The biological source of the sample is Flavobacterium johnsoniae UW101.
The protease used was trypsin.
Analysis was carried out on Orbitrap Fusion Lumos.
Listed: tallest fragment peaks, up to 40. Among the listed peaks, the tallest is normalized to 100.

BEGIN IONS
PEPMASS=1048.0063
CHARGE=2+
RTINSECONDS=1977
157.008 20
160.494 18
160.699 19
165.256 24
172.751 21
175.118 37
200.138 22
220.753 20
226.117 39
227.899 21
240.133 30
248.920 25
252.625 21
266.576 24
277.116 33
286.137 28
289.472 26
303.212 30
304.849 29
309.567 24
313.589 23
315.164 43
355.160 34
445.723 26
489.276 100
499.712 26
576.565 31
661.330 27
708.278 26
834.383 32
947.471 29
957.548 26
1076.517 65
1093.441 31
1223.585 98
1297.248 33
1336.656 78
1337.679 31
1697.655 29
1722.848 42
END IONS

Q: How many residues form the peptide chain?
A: Peptide length = 18 residues.

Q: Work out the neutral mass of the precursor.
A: 2093.998 Da, from (m/z − 1.00728) × 2.

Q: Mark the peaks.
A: 175.118 y1+, 303.212 y2+, 489.276 y4+, 834.383 y7+, 947.471 y8+, 1076.517 y9+, 1223.585 y10+, 1336.656 y11+, 1722.848 y15+, 226.117 b2-H2O+, 355.160 b3-H2O+, 277.116 FE internal, 286.137 GEV internal, 315.164 GEK internal

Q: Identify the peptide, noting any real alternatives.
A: DKETGEVLFEITEDGEKR
Conf.: very strong

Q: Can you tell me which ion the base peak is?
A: m/z 489.276 is assigned as y4+, that is, the last 4 residues (GEKR), charge 1+.